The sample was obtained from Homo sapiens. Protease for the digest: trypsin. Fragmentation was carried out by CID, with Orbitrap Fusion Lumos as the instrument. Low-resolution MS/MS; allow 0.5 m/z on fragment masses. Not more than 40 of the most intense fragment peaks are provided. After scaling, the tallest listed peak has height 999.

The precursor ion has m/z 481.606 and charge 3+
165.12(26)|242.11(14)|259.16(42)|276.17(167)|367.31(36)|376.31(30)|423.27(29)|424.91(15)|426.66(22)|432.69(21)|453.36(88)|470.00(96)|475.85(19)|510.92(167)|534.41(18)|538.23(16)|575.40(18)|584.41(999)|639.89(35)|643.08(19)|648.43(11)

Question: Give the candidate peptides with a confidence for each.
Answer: {"FQFDGDK[TMT6plex]K[TMT6plex]": 0.99}

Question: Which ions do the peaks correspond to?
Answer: b2-NH3 at 259.16, b2 at 276.17, y2++ at 367.31, y1 at 376.31, b3 at 423.27, y7+++ at 432.69, y4++ at 453.36, y5++ at 510.92, b4 at 538.23, y6++ at 584.41

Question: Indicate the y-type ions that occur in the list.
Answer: y1, y2, y4, y5, y6 and y7.

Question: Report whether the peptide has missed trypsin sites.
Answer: Cleavage did not occur after K7; the total is 1.

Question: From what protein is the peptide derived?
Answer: 6-phosphogluconate dehydrogenase, decarboxylating (PGD, P52209), residues 310 to 317.